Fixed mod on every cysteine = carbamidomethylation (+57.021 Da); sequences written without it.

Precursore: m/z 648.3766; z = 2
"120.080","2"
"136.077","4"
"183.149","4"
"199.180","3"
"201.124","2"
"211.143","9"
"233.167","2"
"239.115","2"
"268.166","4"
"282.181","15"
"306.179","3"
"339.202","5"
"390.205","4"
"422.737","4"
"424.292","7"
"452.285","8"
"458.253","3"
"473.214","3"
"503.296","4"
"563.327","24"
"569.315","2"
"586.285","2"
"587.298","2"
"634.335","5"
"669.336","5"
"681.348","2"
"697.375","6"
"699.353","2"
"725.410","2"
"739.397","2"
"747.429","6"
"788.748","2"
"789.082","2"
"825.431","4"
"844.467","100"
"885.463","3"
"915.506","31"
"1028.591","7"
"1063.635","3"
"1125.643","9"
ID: GLPLAPIMISQR
Estimated probability: 0.99
PTMs: none
Elemental formula: C58H102N16O15S
Precursor mass error: -3.5 ppm
Explained intensity: 79%
Observed mass: 1294.739 Da
Order taken from the database: G1-L2, S10-R12
Fragment ions:
| m/z | ion |
|---|---|
| 390.205 | y3 |
| 503.296 | y4 |
| 634.335 | y5 |
| 747.429 | y6 |
| 844.467 | y7 |
| 422.737 | y7²⁺ |
| 915.506 | y8 |
| 458.253 | y8²⁺ |
| 1028.591 | y9 |
| 1125.643 | y10 |
| 563.327 | y10²⁺ |
| 268.166 | b3 |
| 452.285 | b5 |
| 424.292 | a5 |
| 183.149 | int LP-CO |
| 201.124 | int IS |
| 211.143 | int LP |
| 282.181 | int PLA |

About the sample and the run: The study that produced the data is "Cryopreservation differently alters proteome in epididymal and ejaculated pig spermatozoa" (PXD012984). The biological material was derived from Sus scrofa domesticus. Conditions of this sample: material: spermatozoa. The peptides result from digestion with trypsin. Spectra from TripleTOF 5600.